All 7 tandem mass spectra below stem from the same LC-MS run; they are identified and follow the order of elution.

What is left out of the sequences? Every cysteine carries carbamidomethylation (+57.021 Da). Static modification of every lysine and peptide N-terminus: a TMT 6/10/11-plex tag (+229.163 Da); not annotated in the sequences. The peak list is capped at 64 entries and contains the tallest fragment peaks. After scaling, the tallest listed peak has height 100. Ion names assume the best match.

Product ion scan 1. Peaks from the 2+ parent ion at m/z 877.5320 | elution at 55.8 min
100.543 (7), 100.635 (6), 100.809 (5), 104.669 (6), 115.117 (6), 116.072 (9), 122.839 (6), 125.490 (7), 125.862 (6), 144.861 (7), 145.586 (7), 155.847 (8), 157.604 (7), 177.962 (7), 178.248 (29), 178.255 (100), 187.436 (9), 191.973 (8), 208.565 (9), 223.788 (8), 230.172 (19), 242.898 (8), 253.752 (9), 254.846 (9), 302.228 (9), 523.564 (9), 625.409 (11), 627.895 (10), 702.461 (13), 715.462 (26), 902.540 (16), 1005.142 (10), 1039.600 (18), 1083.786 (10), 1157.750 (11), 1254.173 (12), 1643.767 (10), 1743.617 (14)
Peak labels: 715.46 y4; 702.46 b2 +KD; 902.54 b4 +AE; 1039.60 b5 +H; 230.17 whole tag
ID: KDAEHPIEK - good, 90%
Modifications: only the fixed ones
Calculated monoisotopic mass: 1753.0343 Da
Cleavages seen: 3 of 8
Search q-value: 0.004

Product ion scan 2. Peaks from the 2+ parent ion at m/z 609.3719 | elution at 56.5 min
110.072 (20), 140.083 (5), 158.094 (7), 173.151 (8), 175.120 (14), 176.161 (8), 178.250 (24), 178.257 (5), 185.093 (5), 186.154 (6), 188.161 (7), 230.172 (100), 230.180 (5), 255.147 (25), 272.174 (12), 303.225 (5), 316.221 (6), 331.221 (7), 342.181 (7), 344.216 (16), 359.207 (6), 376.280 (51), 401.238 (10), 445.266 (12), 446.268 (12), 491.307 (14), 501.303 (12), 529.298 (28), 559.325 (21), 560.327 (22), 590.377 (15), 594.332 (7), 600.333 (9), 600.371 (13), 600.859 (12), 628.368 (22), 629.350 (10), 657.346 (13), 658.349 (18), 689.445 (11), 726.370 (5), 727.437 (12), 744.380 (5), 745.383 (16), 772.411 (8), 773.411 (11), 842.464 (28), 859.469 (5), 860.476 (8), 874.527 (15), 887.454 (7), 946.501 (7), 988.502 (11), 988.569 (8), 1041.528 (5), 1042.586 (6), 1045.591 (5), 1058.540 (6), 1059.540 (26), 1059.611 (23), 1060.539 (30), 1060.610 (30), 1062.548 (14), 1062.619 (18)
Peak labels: 376.28 y1 +K; 491.31 y2 +D; 590.38 y3 +V; 689.45 y4 +V; 874.53 y6 +GQ; 344.22 b1 +N; 401.24 b2 +G; 529.30 b3 +Q; 628.37 b4 +V; 727.44 b5 +V; 842.46 b6 +D; 316.22 a1; 501.30 a3; 600.37 p-H2O++; 600.86 p-NH3++; 230.17 whole tag
ID: NGQVVDK - firm, 99%
Modifications: only the fixed ones
Calculated monoisotopic mass: 1216.7181 Da
Cleavages seen: 6 of 6
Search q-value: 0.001
Likely interfering peptide: TNPDSLSPR (2+), giving 175.12 y1; 272.17 y2; 359.21 y3; 445.27 b2; 559.33 y5; 657.35 b4; 744.38 b5

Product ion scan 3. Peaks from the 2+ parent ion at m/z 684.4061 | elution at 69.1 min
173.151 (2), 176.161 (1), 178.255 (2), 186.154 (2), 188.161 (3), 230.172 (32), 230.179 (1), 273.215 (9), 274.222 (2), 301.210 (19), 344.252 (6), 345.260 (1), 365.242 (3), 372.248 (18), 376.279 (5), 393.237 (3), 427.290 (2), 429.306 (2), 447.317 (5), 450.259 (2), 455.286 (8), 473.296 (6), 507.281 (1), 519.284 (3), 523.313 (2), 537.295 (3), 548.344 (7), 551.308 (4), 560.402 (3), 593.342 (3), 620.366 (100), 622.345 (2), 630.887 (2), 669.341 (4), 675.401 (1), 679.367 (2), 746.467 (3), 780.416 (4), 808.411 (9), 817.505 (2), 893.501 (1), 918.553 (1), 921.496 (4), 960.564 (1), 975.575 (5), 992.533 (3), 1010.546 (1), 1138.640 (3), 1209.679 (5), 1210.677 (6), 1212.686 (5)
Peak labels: 376.28 y1 +K; 447.32 y2 +A; 560.40 y3 +I; 746.47 y5 +GE; 817.51 y6 +A; 918.55 y7 +T; 975.58 y8 +G; 393.24 b1 +Y; 450.26 b2 +G; 551.31 b3 +T; 622.35 b4 +A; 679.37 b5 +G; 808.41 b6 +E; 921.50 b7 +I; 992.53 b8 +A; 429.31 y2-H2O; 365.24 a1; 523.31 a3; 780.42 a6; 893.50 a7; 675.40 p-H2O++; 230.17 whole tag
ID: YGTAGEIAK - firm, 99%
Modifications: only the fixed ones
Calculated monoisotopic mass: 1366.7862 Da
Cleavages seen: 8 of 8
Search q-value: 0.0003

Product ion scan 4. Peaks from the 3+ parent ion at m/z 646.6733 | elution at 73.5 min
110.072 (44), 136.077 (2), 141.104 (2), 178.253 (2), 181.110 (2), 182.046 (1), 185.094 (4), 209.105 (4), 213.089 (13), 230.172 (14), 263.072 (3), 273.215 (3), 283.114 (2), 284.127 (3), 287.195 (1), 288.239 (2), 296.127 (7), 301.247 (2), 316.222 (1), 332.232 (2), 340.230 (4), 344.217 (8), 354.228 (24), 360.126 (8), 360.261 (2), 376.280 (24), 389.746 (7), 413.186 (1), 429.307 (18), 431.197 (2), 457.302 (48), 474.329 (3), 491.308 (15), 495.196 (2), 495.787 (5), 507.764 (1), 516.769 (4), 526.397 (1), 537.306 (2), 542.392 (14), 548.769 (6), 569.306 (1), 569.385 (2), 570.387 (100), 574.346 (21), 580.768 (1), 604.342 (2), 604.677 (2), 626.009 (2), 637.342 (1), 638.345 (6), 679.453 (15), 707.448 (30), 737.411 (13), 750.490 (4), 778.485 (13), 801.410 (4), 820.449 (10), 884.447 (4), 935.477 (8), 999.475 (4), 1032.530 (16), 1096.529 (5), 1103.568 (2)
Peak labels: 376.28 y1 +K; 491.31 y2 +D; 638.35 y3 +M[+15.9949]; 801.41 y4 +Y; 580.77 y7++ +PDM[+15.9949]; 287.20 b1 +G; 344.22 b2 +G; 457.30 b3 +L; 570.39 b4 +L; 707.45 b5 +H; 354.23 b5++; 778.49 b6 +A; 389.75 b6++; 495.79 b8++ +PD; 569.31 b9++ +M[+15.9949]; 574.35 y3-CH4SO; 737.41 y4-CH4SO; 884.45 y5-CH4SO; 999.48 y6-CH4SO; 1096.53 y7-CH4SO; 548.77 y7-CH4SO++; 316.22 a2; 429.31 a3; 542.39 a4; 679.45 a5; 750.49 a6; 181.11 internal-HA-CO; 185.09 internal-PD-CO; 209.11 internal-HA; 213.09 internal-PD; 263.07 internal-DM[+15.9949]; 284.13 internal-APD; 360.13 internal-PDM[+15.9949]; 110.07 H immonium; 136.08 Y immonium; 230.17 whole tag
ID: GGLLHAPDM[+15.9949]YM[+15.9949]DK - firm, 99%
Modifications: oxidation on M9 and oxidation on M11
Calculated monoisotopic mass: 1936.9793 Da
Cleavages seen: 11 of 12
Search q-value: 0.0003

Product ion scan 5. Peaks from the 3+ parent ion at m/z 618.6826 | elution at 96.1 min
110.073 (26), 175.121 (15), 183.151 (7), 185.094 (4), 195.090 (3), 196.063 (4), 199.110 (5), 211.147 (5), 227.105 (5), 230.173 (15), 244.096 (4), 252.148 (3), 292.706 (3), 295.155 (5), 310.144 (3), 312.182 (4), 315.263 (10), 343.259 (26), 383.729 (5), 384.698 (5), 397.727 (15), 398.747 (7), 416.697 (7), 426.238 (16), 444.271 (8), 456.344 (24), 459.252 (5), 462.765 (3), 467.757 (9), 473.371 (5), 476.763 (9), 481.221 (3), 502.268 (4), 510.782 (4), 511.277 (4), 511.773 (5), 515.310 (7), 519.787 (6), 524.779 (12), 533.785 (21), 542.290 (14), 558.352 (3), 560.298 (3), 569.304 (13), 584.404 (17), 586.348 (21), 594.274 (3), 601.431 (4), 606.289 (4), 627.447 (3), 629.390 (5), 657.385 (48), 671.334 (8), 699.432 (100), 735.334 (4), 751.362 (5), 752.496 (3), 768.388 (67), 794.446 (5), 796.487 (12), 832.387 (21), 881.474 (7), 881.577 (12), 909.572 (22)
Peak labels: 175.12 y1 +R; 312.18 y2 +H; 459.25 y3 +F; 606.29 y4 +M[+15.9949]; 735.33 y5 +E; 832.39 y6 +P; 416.70 y6++; 343.26 b1 +I; 456.34 b2 +I; 584.40 b3 +Q; 699.43 b4 +D; 796.49 b5 +P; 909.57 b6 +L; 295.16 y2-NH3; 542.29 y4-CH4SO; 671.33 y5-CH4SO; 768.39 y6-CH4SO; 384.70 y6-CH4SO++; 881.47 y7-CH4SO; 569.30 y9-H2O++; 315.26 a1; 881.58 a6; 183.15 internal-PL-CO; 199.11 internal-PE-CO; 211.15 internal-PL; 227.11 internal-PE; 244.10 internal-QD; 110.07 H immonium; 230.17 whole tag
ID: IIQDPLIPEM[+15.9949]FHR - firm, 99%
Modifications: oxidation on M10
Calculated monoisotopic mass: 1853.0072 Da
Cleavages seen: 12 of 12
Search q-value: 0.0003

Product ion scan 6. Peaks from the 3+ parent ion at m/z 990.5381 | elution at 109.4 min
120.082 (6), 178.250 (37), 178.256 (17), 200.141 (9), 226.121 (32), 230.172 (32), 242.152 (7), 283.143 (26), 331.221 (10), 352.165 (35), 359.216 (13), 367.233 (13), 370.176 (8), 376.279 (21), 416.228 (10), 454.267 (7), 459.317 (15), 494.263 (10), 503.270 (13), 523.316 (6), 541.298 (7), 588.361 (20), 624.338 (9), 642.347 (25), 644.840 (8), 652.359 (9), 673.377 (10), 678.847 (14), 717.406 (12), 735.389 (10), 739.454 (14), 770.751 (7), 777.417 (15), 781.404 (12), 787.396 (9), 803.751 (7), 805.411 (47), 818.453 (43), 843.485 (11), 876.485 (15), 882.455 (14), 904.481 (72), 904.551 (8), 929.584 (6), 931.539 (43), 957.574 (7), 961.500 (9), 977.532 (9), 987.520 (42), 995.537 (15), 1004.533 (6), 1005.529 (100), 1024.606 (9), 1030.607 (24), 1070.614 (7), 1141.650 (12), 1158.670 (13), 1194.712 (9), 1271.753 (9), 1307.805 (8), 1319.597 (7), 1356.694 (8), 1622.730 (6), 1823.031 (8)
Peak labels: 376.28 y1 +K; 523.32 y2 +M[+15.9949]; 652.36 y3 +E; 781.40 y4 +E; 882.46 y5 +T; 995.54 y6 +L; 367.23 b1 +H; 454.27 b2 +S; 541.30 b3 +S; 642.35 b4 +T; 805.41 b5 +Y; 904.48 b6 +V; 1005.53 b7 +T; 503.27 b7++; 459.32 y2-CH4SO; 588.36 y3-CH4SO; 717.41 y4-CH4SO; 818.45 y5-CH4SO; 931.54 y6-CH4SO; 977.53 y6-H2O; 1030.61 y7-CH4SO; 1158.67 y8-CH4SO; 1271.75 y9-CH4SO; 624.34 b4-H2O; 787.40 b5-H2O; 987.52 b7-H2O; 494.26 b7-H2O++; 1356.69 b11-H2O; 678.85 b11-H2O++; 735.39 b12-H2O++; 777.42 a5; 876.49 a6; 226.12 internal-PQ; 242.15 internal-LQ; 283.14 internal-PQG; 370.18 internal-PQGS; 120.08 F immonium; 230.17 whole tag
ID: HSSTYVTPQGSLFLQVLTEEM[+15.9949]K - firm, 99%
Modifications: oxidation on M21
Calculated monoisotopic mass: 2968.5622 Da
Cleavages seen: 13 of 21
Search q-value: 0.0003

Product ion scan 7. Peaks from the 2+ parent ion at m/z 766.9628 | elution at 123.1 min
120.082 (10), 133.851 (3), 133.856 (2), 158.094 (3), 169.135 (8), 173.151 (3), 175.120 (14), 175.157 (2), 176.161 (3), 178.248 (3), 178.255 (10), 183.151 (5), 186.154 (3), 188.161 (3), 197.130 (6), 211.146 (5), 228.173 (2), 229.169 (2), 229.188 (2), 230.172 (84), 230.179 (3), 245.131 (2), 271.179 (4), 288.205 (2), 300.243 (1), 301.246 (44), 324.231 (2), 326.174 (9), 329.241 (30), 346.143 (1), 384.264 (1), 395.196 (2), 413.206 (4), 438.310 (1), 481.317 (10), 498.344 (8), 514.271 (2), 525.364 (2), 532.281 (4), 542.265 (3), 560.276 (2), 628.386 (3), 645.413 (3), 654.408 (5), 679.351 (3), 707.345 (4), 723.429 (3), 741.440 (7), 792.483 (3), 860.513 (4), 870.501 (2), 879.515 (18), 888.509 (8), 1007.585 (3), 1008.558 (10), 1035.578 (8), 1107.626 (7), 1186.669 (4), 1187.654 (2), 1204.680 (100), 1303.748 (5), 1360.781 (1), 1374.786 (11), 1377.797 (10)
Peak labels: 175.12 y1 +R; 288.21 y2 +L; 498.34 y4 +PL; 645.41 y5 +F; 792.48 y6 +F; 879.52 y7 +S; 1008.56 y8 +E; 1107.63 y9 +V; 1204.68 y10 +P; 329.24 b1 +V; 525.36 b3 +PV; 654.41 b4 +E; 741.44 b5 +S; 888.51 b6 +F; 1035.58 b7 +F; 158.09 y1-NH3; 271.18 y2-NH3; 384.26 y3-NH3; 481.32 y4-NH3; 628.39 y5-NH3; 1186.67 y10-H2O; 1187.65 y10-NH3; 723.43 b5-H2O; 870.50 b6-H2O; 301.25 a1; 860.51 a6; 1007.59 a7; 169.14 internal-PV-CO; 183.15 internal-PL-CO; 197.13 internal-PV; 211.15 internal-PL; 245.13 internal-FP; 324.23 internal-PLL; 326.17 internal-PVE; 413.21 internal-PVES; 560.28 internal-PVESF; 707.35 internal-PVESFF; 120.08 F immonium; 230.17 whole tag
ID: VPVESFFPLLR - firm, 99%
Modifications: only the fixed ones
Calculated monoisotopic mass: 1531.8965 Da
Cleavages seen: 9 of 10
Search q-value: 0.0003

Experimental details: Species of origin: Desulfitobacterium hafniense DCB-2. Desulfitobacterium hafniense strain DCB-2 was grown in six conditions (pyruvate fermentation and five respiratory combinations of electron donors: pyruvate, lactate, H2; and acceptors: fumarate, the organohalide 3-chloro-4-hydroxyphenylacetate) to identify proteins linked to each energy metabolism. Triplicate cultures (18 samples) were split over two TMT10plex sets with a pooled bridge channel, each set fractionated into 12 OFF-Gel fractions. The sample: strain: DCB-2; material: cells; extract: OFF-Gel peptide fraction; fraction: 05. The peptides come from proteins digested with trypsin. Acquired on Orbitrap Fusion Lumos with HCD.